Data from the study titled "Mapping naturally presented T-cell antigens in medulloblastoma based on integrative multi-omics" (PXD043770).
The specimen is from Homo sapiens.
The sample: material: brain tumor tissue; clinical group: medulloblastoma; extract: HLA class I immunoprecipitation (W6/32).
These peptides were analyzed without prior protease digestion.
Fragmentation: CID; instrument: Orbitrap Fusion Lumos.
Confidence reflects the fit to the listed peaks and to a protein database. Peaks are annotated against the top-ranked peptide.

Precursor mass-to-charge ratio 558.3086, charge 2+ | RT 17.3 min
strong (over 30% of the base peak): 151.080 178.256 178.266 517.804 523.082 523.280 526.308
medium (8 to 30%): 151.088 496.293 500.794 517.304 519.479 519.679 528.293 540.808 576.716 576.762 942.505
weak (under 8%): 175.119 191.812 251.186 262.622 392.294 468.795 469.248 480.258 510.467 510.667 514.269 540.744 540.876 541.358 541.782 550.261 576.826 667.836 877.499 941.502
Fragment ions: no assignments
What it could be: no reliable match
Precursor neutral mass: 1114.603 Da